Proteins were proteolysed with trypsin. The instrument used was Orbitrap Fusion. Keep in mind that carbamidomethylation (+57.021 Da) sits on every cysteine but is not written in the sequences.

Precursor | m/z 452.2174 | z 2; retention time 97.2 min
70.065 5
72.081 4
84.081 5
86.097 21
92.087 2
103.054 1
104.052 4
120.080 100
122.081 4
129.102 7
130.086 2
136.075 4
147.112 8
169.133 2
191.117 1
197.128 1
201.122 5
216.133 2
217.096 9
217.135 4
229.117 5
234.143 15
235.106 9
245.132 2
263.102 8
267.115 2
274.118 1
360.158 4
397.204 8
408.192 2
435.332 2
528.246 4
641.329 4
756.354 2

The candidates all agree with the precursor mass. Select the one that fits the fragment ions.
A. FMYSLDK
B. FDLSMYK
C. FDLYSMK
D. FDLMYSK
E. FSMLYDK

Final answer: D, FDLMYSK. Per candidate, the matched b and y ions number 2 for A, 5 for B, 5 for C, 7 for D and 3 for E.

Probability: 0.99
Matched peaks: 84.08 imm K-NH3; 86.10 imm L/I; 104.05 imm M; 120.08 imm F; 129.10 y1-H2O; 130.09 y1-NH3; 136.08 imm Y; 147.11 y1; 201.12 internal DL-CO; 216.13 y2-H2O; 217.14 internal LM-CO; 229.12 internal DL; 234.14 y2; 235.11 a2; 245.13 internal LM; 263.10 b2; 360.16 internal DLM; 397.20 y3; 408.19 internal LMY; 528.25 y4; 641.33 y5; 756.35 y6